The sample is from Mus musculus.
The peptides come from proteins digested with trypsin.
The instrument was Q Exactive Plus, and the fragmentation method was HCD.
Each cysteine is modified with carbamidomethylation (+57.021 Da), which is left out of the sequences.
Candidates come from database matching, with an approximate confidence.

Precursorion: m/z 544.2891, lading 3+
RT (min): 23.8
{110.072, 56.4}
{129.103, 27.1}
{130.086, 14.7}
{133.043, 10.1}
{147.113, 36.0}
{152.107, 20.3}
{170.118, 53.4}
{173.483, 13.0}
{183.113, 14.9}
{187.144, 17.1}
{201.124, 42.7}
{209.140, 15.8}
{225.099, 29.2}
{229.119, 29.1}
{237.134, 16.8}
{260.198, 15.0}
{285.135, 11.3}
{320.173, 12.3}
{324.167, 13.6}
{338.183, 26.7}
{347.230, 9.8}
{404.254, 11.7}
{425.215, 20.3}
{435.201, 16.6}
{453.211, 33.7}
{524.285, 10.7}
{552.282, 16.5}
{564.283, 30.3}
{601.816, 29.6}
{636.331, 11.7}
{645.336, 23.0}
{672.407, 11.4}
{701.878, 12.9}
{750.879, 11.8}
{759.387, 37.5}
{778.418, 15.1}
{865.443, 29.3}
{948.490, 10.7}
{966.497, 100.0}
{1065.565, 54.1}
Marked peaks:
y1 +K	147.11
y2 +L	260.20
y3 +S	347.23
y4 +G	404.25
y5 +C	564.28
y6 +K[hydroxyisobutyryl]	778.42
y7 +S	865.44
y8 +T	966.50
y9 +V	1065.57
y10++ +H	601.82
y11++ +S	645.34
y12++ +L	701.88
y13++ +D	759.39
b2 +ID	229.12
y1-H2O	129.10
y1-NH3	130.09
y8-H2O	948.49
y9-H2O++	524.29
y11-H2O++	636.33
y13-NH3++	750.88
a2	201.12
int HV-CO	209.14
int SH	225.10
int HV	237.13
int LSH-H2O	320.17
int SHV	324.17
int LSH	338.18
int SHVT	425.22
int DLSH	453.21
imm. H	110.07
imm. C(cam)	133.04
Suggested sequence: IDLSHVTSK[hydroxyisobutyryl]CGSLK
Confidence in the match: 0.90
Modified residues: hydroxyisobutyrylation on K9
Monoisotopic mass: 1629.8396 Da
Precursor error: +3.6 ppm
Backbone bonds with an ion: 13 of 13
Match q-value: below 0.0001
Taxon: Mus musculus
Measured neutral mass: 1629.845 Da